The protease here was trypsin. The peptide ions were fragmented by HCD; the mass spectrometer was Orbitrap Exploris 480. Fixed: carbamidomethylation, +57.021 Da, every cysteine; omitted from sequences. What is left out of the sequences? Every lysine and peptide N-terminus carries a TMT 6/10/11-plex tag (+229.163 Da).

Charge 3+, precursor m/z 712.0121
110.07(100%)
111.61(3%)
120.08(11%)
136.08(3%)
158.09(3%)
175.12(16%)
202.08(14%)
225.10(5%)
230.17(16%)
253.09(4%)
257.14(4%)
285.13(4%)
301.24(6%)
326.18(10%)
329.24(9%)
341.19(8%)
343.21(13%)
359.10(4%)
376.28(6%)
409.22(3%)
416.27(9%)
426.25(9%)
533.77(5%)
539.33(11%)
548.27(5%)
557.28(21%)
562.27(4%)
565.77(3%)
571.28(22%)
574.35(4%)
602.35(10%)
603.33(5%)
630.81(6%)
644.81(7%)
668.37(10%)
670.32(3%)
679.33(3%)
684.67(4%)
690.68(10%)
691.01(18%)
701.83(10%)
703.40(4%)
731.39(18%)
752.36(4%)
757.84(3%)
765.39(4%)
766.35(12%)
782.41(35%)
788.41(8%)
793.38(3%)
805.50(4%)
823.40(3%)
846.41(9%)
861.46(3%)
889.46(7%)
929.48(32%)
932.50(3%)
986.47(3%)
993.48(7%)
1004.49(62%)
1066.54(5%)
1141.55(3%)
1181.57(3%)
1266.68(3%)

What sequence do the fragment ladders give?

The 3+ precursor at m/z 712.0121 corresponds to a neutral mass of 2133.014 Da.

The y-ion series, read from the C-terminus, with a start of 19.018 (water plus a proton):
y1 175.12: +156.10 = R
y3 343.21: +168.09 = a mass that would fit A + P
y5 603.33: +260.12 = a mass that would fit L/I + M(+15.99), or P + Y
y7 846.41: +243.08 = a mass that would fit D + Q, or E + N
y8 993.48: +147.07 = F
From the last y ion to the whole peptide (MH+): 1140.54 = an unread stretch

The b series goes from the N-terminus, and its starting value is a proton (1.007):
b1 329.24: +328.23 = V with the terminal +229.16
b2 416.27: +87.03 = S
b3 602.35: +186.08 = W
b4 731.39: +129.04 = E
b5 788.41: +57.02 = G
b6 889.46: +101.05 = T
b7 1004.49: +115.03 = D
b8 1141.55: +137.06 = H

What the steps support is VSWEGTDHF<gap 243.08><gap 260.12><gap 168.09>R; they leave the rest open.

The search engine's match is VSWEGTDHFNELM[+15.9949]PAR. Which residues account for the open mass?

- NE: calculated 243.086, observed 243.08
- LM[+15.9949]: calculated 260.119, observed 260.12
- PA: calculated 168.090, observed 168.09
Peptide mass: 2133.015 Da (calculated).

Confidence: 0.99
Fragment assignments:
ion	m/z
H immonium	110.07
F immonium	120.08
y1-NH3	158.09
y1	175.12
int. DH-CO	225.10
intact tag	230.17
int. DH	253.09
int. HF-CO	257.14
int. HF	285.13
a1	301.24
y3-NH3	326.18
b1	329.24
y3	343.21
b2	416.27
y4-CH4SO	426.25
y9-CH4SO 2+	533.77
y5-CH4SO	539.33
b8-H2O 2+	562.27
y9 2+	565.77
b8 2+	571.28
a3	574.35
b3	602.35
y5	603.33
b9 2+	644.81
y6-CH4SO	668.37
precursor-CH4SO 3+	690.68
precursor-CH4SO 3+ iso1	691.01
b10 2+	701.83
b4	731.39
b11-NH3 2+	757.84
b11 2+	766.35
y7-CH4SO	782.41
b5	788.41
y7	846.41
a6	861.46
b6	889.46
y8-CH4SO	929.48
b7-H2O	986.47
y8	993.48
b7	1004.49
y9-CH4SO	1066.54
b8	1141.55
y10-CH4SO	1181.57